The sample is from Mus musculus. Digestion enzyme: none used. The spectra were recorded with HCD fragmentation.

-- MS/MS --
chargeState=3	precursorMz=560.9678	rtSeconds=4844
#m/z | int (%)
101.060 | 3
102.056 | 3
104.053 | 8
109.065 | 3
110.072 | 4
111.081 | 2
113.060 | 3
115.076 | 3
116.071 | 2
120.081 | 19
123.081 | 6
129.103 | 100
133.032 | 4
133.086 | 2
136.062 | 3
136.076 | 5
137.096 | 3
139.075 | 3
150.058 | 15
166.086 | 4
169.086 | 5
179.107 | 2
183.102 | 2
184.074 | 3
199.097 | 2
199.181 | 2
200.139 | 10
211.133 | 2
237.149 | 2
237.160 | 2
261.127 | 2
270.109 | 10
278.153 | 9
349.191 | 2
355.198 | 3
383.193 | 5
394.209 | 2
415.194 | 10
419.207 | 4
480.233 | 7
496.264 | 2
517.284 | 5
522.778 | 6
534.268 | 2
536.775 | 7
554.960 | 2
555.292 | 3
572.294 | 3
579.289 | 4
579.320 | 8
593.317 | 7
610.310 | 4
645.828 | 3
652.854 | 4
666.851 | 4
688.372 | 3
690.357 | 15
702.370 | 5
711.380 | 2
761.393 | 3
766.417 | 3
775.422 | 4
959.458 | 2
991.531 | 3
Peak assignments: {"150.058": "y1", "278.153": "y2", "349.191": "y3", "496.264": "y4", "991.531": "y9", "415.194": "b3", "690.357": "b5", "394.209": "b6^2+", "959.458": "b8", "480.233": "b8^2+", "536.775": "b9^2+", "593.317": "b10^2+", "666.851": "b11^2+", "702.370": "b12^2+", "766.417": "b13^2+", "261.127": "y2-NH3", "199.097": "b3-H2O^2+", "116.071": "a1", "554.960": "prec-H2O^3+", "555.292": "prec-NH3^3+", "270.109": "int(PGD)", "383.193": "int(PGDL)", "419.207": "int(RDF)", "104.053": "immonium M", "120.081": "immonium F"}
Top candidate: [Acetyl]-TRDFKPGDLIFAKM (confident)
Mods: acetylation on the N-terminus
Formula: C77H121N19O21S
Calculated monoisotopic mass: 1679.8705 Da
Precursor mass error: +6.6 ppm
Share of listed intensity explained: 39%
Bonds covered: 9 of 13
Protein: PC4 and SFRS1-interacting protein (Psip1, Q99JF8)
Residues the ladder does not order: T1-D3, F4-K5, G7-D8